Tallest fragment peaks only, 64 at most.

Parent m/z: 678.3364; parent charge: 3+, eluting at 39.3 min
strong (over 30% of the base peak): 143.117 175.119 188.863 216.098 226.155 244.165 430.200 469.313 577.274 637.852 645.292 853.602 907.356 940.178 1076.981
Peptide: GRSESQM[Oxidation]DITDINTPKPK
Certainty: 0.90
Other possibilities: none
Calculated monoisotopic mass: 2031.9895 Da
Intensity explained: 49%
Bond coverage: 5 of 17
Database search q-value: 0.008
Protein match: Neprilysin (MME, F7B8E7)
Residues: 2-19
Precursor neutral mass: 2031.987 Da
Residues whose order the peaks leave open: G1-E4, S5-Q6, M7-D8, I9-T14, P15-K16, P17-K18
Fragment assignments: 226.16 y2-H2O, 244.17 y2, 430.20 b4, 469.31 y4, 645.29 b6, 907.36 b8

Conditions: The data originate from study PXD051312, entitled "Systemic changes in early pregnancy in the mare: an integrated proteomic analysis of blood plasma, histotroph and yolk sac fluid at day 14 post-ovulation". Taxonomy: Equus caballus. The protease used was trypsin. The peptide ions were fragmented by HCD.